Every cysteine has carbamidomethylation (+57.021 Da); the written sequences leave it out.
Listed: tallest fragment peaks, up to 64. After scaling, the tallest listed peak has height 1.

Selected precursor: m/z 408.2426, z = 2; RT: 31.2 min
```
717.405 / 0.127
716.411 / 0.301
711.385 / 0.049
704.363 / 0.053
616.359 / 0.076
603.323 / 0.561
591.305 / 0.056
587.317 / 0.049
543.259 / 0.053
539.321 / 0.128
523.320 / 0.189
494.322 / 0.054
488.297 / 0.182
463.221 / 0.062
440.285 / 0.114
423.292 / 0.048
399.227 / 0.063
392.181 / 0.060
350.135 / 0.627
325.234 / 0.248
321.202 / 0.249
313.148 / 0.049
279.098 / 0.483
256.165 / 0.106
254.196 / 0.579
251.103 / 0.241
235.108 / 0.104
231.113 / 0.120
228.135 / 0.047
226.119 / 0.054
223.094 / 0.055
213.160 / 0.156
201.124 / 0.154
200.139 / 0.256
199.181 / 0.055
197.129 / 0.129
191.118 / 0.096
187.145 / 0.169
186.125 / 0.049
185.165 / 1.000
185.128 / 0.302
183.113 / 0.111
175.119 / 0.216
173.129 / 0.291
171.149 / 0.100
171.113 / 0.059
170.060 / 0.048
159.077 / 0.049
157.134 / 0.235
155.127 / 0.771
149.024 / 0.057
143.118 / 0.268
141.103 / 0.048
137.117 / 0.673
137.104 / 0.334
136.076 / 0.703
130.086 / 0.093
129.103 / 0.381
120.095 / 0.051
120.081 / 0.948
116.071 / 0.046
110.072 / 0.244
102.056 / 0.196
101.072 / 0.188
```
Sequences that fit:
  VIDYAVK(+8)	0.99
Precursor mass error: +3.2 ppm; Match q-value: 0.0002; Source protein: Electron transfer flavoprotein subunit beta (ETFB, P38117); Location: 13-19; Neutral mass: 814.471 Da; Stretches of unproven order: none
Fragment annotation:
  185.165 a2
  155.127 y1
  136.076 Imm-Y
  137.117 y1-H2O
  350.135 internal-DYA
  254.196 y2
  603.323 y5
  716.411 y6
  325.234 y3
  488.297 y4
  213.160 b2
  463.221 internal-IDYA
  392.181 internal-IDY

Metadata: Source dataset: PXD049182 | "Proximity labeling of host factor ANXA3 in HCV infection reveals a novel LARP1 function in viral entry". Conditions of this sample: organism: Homo sapiens; hepatitis C virus; strain: Huh7.5; material: cell lysate streptavidin pull-down; extract: biotinylated proteins, streptavidin enrichment, in-gel trypsin digest. Proteolysis was carried out with trypsin. Fragmentation was carried out by HCD, with Q Exactive as the instrument.